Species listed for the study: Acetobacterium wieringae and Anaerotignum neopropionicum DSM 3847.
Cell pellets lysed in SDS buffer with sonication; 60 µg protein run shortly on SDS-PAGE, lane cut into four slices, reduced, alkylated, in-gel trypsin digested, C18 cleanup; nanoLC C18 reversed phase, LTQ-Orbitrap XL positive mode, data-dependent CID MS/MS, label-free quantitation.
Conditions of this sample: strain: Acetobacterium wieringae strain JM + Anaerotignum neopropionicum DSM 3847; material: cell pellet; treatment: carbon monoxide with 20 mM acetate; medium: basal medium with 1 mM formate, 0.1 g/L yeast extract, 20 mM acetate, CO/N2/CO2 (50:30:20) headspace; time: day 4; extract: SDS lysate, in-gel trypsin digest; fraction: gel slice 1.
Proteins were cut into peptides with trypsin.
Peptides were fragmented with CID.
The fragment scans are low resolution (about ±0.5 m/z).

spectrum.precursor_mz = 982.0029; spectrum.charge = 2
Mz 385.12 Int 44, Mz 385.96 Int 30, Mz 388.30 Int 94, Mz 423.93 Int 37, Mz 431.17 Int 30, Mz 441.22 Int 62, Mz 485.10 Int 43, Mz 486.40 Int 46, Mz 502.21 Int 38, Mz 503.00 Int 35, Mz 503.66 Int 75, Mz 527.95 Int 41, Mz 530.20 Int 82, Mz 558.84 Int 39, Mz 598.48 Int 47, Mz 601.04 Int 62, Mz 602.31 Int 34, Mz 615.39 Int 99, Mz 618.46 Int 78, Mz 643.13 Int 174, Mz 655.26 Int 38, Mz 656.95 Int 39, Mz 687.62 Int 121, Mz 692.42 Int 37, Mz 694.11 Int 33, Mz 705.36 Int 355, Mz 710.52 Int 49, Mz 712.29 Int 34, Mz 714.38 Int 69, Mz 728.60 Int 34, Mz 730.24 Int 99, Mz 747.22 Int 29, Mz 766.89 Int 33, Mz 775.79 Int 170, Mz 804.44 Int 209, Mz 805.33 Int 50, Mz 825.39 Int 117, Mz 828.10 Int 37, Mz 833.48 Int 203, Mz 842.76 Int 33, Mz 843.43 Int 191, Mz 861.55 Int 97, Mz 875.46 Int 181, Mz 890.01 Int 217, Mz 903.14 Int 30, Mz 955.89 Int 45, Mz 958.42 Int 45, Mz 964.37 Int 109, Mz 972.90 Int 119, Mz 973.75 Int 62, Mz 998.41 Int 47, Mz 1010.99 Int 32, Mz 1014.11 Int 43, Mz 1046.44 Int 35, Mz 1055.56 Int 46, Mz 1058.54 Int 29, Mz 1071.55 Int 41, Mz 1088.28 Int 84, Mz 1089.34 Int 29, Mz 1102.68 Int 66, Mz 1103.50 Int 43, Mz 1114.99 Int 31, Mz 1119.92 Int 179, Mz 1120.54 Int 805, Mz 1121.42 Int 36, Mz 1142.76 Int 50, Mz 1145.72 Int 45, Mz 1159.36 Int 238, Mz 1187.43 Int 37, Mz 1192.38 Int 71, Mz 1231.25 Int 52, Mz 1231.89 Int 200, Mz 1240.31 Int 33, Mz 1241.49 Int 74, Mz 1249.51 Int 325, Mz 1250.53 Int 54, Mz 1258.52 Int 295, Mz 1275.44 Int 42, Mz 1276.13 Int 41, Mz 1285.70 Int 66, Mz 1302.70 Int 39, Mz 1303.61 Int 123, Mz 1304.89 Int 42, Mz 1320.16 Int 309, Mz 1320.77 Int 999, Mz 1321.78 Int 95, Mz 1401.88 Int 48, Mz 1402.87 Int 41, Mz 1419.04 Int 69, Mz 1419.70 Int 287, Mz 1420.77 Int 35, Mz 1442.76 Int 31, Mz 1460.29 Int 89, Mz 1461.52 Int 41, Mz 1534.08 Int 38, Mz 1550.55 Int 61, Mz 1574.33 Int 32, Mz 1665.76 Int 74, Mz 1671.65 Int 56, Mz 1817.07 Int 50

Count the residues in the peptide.
18 residues in total.

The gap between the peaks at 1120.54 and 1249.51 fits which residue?
With a residue mass of 129.04, glutamate (E) matches the gap of 128.97.

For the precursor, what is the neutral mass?
Evaluating 2 × (m/z − 1.00728) gives 1961.991 Da.

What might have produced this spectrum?
ALLDMVAEMNAVSDDIKK [secure, 99%]

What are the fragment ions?
388.30 y3
615.39 a6
618.46 y5
643.13 b6
705.36 y6
714.38 b7
775.79 y14^2
804.44 y7
805.33 y7 13C
825.39 b8-H2O
833.48 y15^2
843.43 b8
875.46 y8
890.01 y16^2
972.90 prec-H2O^2
1071.55 b10-NH3
1120.54 y10
1121.42 y10 13C
1241.49 b12-NH3
1249.51 y11
1250.53 y11 13C
1258.52 b12
1302.70 y12-H2O
1303.61 y12-NH3
1320.77 y12
1321.78 y12 13C
1419.70 y13
1420.77 y13 13C
1665.76 y15
1671.65 b16-NH3

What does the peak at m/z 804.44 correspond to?
m/z 804.44 is y7: the last 7 residues (VSDDIKK), charge 1+.

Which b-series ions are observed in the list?
b6, b7, b8 and b12.

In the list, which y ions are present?
y3, y5, y6, y7, y8, y10, y11, y12, y13, y14, y15 and y16.